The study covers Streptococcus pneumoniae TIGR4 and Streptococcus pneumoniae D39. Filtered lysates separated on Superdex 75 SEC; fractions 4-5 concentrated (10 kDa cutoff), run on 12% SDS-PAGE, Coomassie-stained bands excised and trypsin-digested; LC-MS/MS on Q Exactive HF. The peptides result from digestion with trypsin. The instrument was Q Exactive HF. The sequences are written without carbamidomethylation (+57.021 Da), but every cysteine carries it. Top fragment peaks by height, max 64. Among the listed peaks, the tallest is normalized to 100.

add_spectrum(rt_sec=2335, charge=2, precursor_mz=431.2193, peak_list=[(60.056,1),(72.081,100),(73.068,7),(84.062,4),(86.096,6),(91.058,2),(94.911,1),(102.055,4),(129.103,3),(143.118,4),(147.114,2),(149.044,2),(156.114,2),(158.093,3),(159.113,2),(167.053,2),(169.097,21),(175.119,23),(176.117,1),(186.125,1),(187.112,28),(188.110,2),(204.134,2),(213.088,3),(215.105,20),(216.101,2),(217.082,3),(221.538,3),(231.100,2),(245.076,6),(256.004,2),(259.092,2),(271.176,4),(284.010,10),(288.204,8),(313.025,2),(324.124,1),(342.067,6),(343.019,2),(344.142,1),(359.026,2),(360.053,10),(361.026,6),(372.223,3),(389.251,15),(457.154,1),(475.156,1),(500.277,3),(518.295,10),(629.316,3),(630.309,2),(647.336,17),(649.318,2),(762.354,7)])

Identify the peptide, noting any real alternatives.
VDEETLR (confidence 99%)

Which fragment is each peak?
72.081 imm V | 86.096 imm L/I | 102.055 imm E | 158.093 y1-NH3 | 175.119 y1 | 213.088 int(ET-H2O) | 215.105 b2 | 217.082 int(DE-CO) | 231.100 int(ET) | 245.076 int(DE) | 259.092 int(EE) | 271.176 y2-NH3 | 288.204 y2 | 344.142 b3 | 372.223 y3-NH3 | 389.251 y3 | 500.277 y4-H2O | 518.295 y4 | 630.309 y5-NH3 | 647.336 y5 | 762.354 y6

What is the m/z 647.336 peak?
The signal at m/z 647.336 corresponds to y5, namely the last 5 residues (EETLR), charge 1+.

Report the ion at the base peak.
The ion imm V gives the peak at m/z 72.081; it corresponds to the immonium ion of valine.